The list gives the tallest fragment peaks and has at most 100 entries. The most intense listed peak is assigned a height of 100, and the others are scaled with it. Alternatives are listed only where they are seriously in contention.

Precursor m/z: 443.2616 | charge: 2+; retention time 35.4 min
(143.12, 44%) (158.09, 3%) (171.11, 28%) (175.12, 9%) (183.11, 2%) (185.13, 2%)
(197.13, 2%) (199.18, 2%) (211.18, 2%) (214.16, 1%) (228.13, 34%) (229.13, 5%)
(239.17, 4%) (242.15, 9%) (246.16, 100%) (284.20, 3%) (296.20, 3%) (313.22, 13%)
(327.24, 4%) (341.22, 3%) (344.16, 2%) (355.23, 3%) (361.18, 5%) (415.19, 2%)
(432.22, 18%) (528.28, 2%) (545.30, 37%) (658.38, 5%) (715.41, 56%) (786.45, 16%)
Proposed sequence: VAGLLADAR (secure, 99%)
PTMs: none; Molecular formula: C38H68N12O12; Theoretical neutral mass: 884.5080 Da; Explained intensity: 95%; Cleavages seen: 8 of 8; Order not fixed by the main ion series: none
Peak labels: y2 246.16 | y7 715.41 | a2 143.12 | y5 545.30 | b3 228.13 | b2 171.11 | y4 432.22 | y8 786.45 | a4 313.22 | y1 175.12 | AGL internal 242.15 | y2-17 229.13 | y3 361.18 | y6 658.38 | b4 341.22 | y1-17 158.09 | AGLL internal 355.23 | GLL internal 284.20 | y3-17 344.16 | y4-17 415.19 | y5-17 528.28 | LA internal 185.13

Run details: The biological material was derived from Homo sapiens. Note that fragmentation was by HCD.